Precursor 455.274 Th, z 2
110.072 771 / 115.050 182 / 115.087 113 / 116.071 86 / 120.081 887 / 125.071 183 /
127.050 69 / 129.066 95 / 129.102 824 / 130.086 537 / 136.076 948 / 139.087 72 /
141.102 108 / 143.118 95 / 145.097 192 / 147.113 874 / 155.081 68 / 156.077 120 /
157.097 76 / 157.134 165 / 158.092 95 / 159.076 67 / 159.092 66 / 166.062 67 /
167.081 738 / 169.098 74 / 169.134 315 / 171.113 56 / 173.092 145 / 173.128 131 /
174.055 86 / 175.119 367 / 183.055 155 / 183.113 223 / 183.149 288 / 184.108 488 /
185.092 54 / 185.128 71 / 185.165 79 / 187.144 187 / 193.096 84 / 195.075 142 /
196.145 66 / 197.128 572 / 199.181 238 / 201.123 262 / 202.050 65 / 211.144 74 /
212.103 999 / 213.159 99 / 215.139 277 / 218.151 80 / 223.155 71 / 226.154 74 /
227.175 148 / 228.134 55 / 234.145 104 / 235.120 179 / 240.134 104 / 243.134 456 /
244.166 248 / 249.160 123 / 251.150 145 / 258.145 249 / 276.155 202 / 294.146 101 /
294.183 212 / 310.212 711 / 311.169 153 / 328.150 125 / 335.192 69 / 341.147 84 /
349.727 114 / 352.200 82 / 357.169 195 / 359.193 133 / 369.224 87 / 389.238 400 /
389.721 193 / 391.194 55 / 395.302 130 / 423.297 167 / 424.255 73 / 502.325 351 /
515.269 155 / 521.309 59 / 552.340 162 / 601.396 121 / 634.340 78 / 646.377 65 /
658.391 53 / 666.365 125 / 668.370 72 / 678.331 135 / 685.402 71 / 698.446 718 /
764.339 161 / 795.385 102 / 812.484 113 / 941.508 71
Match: PNPVLLEK [99%]
PTMs: none
Elemental formula: C42H72N10O12
Calculated monoisotopic mass: 908.5331 Da
Intensity explained: 36%
Backbone bonds with an ion: 7 of 7
Assigned peaks: {"y1-H2O": 129.102, "y1-NH3": 130.086, "y1": 147.113, "a2": 184.108, "b2-NH3": 195.075, "b2": 212.103, "y2-H2O": 258.145, "y2": 276.155, "internal PVL": 310.212, "internal NPV": 311.169, "y6^2": 349.727, "y3": 389.238, "b4-NH3": 391.194, "internal PVLL": 423.297, "internal NPVL": 424.255, "y4": 502.325, "b5": 521.309, "internal PVLLE": 552.340, "y5": 601.396, "y6": 698.446, "y7": 812.484}

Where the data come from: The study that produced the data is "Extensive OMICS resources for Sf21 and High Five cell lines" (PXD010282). The study's record names Spodoptera frugiperda and Trichoplusia ni. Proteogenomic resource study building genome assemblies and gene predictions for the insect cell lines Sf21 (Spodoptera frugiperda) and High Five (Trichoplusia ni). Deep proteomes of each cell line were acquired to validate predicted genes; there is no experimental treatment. Sample conditions: strain: Sf21; material: cells; extract: tryptic peptides, high pH reversed-phase prefractionated; method: MaxQuant Andromeda peak list, HCD FTMS. Digestion protease: trypsin. Peaks come from MaxQuant's processed lists, in which most multiply charged fragments are given as 1+.